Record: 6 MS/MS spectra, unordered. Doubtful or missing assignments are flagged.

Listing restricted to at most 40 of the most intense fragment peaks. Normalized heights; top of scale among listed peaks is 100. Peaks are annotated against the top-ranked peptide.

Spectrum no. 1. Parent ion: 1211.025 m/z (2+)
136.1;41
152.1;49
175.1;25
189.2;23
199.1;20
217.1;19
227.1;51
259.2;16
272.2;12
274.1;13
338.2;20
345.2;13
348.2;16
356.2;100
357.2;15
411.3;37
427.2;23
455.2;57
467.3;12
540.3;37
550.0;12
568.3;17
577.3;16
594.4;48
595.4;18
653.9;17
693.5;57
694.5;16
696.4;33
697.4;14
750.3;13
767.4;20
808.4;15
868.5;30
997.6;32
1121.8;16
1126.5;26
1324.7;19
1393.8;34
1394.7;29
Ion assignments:
175.1	y1
189.2	a2
199.1	b2-H2O
217.1	b2
274.1	y2
345.2	b3
411.3	y3
540.3	y4
696.4	y6
697.4	y6 isotope
767.4	y7
868.5	y8
997.6	y9
1126.5	y10
1324.7	y12-H3PO4
Best candidate: SEQPEEVLSS[Phospho]EEETAGVEHVR 55% or SEQPEEVLS[Phospho]SEEETAGVEHVR 40%
Positional isomers that this scan does not fully resolve.
Source protein: Receptor-type tyrosine-protein phosphatase N2 (Ptprn2, P80560)

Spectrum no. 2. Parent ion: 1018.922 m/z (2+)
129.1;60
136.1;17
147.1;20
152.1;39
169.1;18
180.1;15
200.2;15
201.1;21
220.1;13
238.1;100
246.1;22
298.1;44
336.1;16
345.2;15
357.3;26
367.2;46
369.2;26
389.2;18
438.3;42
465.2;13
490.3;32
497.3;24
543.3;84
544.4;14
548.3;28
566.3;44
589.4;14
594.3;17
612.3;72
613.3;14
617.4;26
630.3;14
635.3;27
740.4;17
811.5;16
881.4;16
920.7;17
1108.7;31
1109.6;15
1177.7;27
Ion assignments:
129.1	y1-H2O
147.1	y1
238.1	b3-H3PO4
246.1	y2
336.1	b3
357.3	y3-H2O
367.2	b4-H3PO4
438.3	b5-H3PO4
465.2	b4
543.3	y5
544.4	y5 isotope
566.3	b6-H3PO4
612.3	y6-H3PO4
613.3	y6-H3PO4 isotope
740.4	y7-H3PO4
811.5	y8-H3PO4
1108.7	y11-H3PO4
Best candidate: S[Phospho]PAEAKS[Phospho]PAEAKS[Phospho]PAEVK 99%
Modifications: phosphorylation on S1, phosphorylation on S7 and phosphorylation on S13
Intensity explained: 56%
Source protein: Neurofilament heavy polypeptide (Nefh, P19246)

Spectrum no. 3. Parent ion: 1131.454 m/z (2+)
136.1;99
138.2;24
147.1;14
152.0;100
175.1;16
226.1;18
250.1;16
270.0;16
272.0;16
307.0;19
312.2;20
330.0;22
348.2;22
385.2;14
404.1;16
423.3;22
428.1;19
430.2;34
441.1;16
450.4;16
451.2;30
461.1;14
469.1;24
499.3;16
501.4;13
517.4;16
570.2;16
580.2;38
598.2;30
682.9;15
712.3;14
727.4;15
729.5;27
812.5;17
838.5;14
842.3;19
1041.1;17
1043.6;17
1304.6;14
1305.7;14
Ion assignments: no ion series assigned
Best candidate: no peptide assigned

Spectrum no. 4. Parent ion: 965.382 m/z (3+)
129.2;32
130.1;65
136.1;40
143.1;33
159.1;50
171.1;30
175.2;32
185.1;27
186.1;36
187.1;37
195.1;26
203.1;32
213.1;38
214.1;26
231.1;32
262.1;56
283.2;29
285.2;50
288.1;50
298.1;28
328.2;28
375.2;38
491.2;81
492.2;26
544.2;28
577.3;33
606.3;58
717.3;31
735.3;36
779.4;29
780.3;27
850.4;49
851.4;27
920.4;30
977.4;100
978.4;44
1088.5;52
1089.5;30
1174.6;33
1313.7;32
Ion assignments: no ion series assigned
Best candidate: no peptide assigned

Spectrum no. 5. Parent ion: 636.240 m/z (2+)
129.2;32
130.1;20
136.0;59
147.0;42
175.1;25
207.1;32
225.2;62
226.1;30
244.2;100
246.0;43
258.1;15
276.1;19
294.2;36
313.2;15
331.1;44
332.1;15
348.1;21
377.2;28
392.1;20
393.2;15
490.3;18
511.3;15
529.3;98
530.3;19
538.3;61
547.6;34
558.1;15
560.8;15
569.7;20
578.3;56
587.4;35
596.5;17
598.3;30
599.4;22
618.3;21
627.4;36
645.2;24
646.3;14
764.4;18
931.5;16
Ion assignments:
129.2	y1-H2O
147.0	y1
207.1	b2-H2O
225.2	b2
244.2	y2
294.2	b3-H3PO4
313.2	y3-H2O
331.1	y3
392.1	b3
511.3	y5-H2O
529.3	y5
530.3	y5 isotope
558.1	b5-H2O
587.4	parent-H3PO4++
598.3	y6-H3PO4
627.4	parent-H2O++
645.2	b6-H3PO4
Best candidate: HSS[Phospho]PSS[Phospho]PTSPK 75% or HSS[Phospho]PS[Phospho]SPTSPK 15% or HS[Phospho]SPSS[Phospho]PTSPK 5%
Positional isomers that this scan does not fully resolve.
Source protein: Cyclin-dependent kinase 14 (Cdk14, O35495)

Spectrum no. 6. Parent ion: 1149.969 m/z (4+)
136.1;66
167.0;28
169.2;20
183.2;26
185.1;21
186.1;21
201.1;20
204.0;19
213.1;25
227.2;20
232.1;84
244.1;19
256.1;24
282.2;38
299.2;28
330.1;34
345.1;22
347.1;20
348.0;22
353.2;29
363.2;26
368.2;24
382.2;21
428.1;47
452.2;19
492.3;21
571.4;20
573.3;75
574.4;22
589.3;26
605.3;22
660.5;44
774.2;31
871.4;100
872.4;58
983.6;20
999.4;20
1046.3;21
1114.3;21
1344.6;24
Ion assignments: no ion series assigned
Best candidate: none found

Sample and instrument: In terms of species, the sample is from Mus musculus. What were the spectra measured on? Orbitrap Fusion Lumos. The fragment scans are low resolution (about ±0.5 m/z).